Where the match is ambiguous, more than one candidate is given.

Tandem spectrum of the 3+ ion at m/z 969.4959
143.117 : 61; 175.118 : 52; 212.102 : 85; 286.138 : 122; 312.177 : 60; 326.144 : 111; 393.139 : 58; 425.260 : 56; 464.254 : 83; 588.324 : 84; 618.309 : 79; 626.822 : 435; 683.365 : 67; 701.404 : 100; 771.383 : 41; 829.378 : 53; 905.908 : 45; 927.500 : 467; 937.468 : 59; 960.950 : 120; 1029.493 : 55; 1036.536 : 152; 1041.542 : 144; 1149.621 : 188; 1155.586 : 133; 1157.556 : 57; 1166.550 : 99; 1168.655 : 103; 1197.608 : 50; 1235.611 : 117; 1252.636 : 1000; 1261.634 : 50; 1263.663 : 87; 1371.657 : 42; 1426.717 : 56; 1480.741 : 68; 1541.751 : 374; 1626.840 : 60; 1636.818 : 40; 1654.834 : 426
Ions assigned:
175.12,y1
312.18,y2
425.26,y3
588.32,y4
701.40,y5
927.50,y7
464.25,y7^2+
1041.54,y8
1155.59,y9
1252.64,y10
626.82,y10^2+
683.37,y11^2+
1480.74,y12
1197.61,y20^2+
1261.63,y21^2+
286.14,b3
937.47,b9
1036.54,b10
1149.62,b11
1263.66,b12
1426.72,b13
1541.75,b14
771.38,b14^2+
1654.83,b15
1235.61,y10-NH3
618.31,y10-NH3^2+
1636.82,b15-H2O
143.12,a2
1626.84,a15
212.10,internal-PN
326.14,internal-PNN
393.14,internal-NYD
Peptide call: GIDVQTVSHVINYDIPNNPELYIHR
How sure: 99%
Could also be: none close
Precursor error: -2.2 ppm | Neutral mass: 2905.466 Da | Residues whose order the peaks leave open: G1-D3, T6-H9, P19-E20

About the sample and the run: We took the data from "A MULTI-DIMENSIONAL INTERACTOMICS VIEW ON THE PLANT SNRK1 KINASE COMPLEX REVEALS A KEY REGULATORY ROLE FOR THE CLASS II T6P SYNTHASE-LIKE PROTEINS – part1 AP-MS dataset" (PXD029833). Sample from Arabidopsis thaliana. The protease here was trypsin.